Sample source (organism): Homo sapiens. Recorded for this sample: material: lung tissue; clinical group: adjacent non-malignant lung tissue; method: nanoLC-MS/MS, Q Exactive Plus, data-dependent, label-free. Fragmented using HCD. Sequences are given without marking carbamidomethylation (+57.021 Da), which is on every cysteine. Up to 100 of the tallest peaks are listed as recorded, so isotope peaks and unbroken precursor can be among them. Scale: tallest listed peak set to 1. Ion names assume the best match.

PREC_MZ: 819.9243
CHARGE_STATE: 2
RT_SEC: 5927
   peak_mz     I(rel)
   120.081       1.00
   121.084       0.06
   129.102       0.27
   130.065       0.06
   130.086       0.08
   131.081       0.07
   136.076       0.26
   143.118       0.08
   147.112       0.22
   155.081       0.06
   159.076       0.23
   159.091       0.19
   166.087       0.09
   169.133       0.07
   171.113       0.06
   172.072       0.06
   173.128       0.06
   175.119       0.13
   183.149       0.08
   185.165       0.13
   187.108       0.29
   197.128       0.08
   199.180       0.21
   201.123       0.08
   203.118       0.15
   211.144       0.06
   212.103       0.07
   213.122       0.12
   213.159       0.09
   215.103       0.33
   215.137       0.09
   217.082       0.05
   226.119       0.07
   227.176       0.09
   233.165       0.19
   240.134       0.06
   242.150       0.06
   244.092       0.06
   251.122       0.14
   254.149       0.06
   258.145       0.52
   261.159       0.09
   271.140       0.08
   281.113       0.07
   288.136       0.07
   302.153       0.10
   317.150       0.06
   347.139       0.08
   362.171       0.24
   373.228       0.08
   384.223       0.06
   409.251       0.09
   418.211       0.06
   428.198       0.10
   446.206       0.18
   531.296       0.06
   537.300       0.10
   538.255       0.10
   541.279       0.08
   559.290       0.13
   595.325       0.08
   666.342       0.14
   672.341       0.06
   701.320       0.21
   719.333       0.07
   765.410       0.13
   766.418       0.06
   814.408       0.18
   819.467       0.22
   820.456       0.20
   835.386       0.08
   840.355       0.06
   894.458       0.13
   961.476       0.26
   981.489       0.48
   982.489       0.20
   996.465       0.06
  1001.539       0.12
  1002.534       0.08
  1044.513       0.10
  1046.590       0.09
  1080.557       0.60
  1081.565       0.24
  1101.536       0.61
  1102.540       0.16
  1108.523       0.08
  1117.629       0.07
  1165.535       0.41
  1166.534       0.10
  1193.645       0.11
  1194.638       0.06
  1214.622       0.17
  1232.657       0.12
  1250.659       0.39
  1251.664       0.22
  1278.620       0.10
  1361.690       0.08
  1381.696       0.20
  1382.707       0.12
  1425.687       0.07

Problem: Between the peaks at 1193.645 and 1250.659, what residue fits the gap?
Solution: The gap comes to 57.014. The residue that fits is glycine (G), residue mass 57.021.

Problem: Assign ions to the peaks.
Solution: 147.112 -> y1, 537.300 -> y4, 666.342 -> y5, 765.410 -> y6, 894.458 -> y7, 981.489 -> y8, 1080.557 -> y9, 1193.645 -> y10, 1250.659 -> y11, 1381.696 -> y12, 159.076 -> b2, 258.145 -> b3, 446.206 -> b5, 559.290 -> b6, 129.102 -> y1-H2O, 130.086 -> y1-NH3, 1232.657 -> y11-H2O, 240.134 -> b3-H2O, 428.198 -> b5-H2O, 541.279 -> b6-H2O, 131.081 -> a2, 418.211 -> a5, 531.296 -> a6, 288.136 -> VMG internal, 302.153 -> AVM internal, 136.076 -> Y immonium, 766.418 -> y6 isotope, 982.489 -> y8 isotope, 1081.565 -> y9 isotope, 1194.638 -> y10 isotope, 1251.664 -> y11 isotope, 1382.707 -> y12 isotope

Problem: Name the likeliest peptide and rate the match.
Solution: SAVMGIVSEVEQYVK (99%)

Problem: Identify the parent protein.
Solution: Cytoplasmic dynein 1 heavy chain 1 (DYNC1H1, Q14204), residues 1038 to 1052.